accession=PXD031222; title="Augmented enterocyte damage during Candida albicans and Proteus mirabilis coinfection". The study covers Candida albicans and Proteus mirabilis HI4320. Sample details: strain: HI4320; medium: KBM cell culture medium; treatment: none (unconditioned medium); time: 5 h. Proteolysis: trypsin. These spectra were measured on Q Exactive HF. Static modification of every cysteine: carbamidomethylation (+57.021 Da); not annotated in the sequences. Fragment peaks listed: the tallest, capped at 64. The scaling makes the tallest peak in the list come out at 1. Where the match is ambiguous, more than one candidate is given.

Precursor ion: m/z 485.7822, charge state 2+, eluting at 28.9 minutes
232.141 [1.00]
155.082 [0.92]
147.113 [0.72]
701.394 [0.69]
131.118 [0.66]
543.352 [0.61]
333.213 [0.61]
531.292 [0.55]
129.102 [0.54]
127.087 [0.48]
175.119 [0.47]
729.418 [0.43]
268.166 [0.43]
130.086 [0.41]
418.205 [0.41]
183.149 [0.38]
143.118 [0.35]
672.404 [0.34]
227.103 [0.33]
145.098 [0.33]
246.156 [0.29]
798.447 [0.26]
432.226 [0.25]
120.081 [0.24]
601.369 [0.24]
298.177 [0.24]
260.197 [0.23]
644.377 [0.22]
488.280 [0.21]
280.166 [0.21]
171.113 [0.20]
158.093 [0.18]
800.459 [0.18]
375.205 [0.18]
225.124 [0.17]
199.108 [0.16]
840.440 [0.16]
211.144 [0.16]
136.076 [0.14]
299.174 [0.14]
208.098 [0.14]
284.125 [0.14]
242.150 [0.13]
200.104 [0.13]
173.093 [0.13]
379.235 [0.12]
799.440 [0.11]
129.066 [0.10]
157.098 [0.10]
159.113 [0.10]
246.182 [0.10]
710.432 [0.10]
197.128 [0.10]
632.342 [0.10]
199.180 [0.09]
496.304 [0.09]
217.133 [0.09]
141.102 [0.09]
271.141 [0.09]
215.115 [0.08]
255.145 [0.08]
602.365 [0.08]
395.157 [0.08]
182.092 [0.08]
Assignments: 147.113: y(1), 246.182: y(2), 333.213: y(3), 543.352: y(5), 672.404: y(6), 729.418: y(7), 242.150: b(2), 299.174: b(3), 129.102: y(1)-H2O, 130.086: y(1)-NH3, 840.440: y(8)-NH3, 225.124: b(2)-NH3, 280.166: internal PIS-H2O, 284.125: internal GEP, 298.177: internal PIS
Best hit: LQGEPISVK (near certain, 99%)
Formula: C43H75N11O14; Explained intensity: 29%; Bond coverage: 6 of 8; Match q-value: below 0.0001; Protein match: Dual-specificity RNA methyltransferase RlmN (rlmN, B4EZT6); Taxon: Proteus mirabilis; Order taken from the database: L1-Q2, P5-I6
Further peaks fit a co-eluting peptide: TAPGLIADGR, 2+, precursor 485.77. Ions: 173.093: b(2), 175.119: y(1), 232.141: y(2), 418.205: y(4), 531.292: y(5), 644.377: y(6), 701.394: y(7), 798.447: y(8)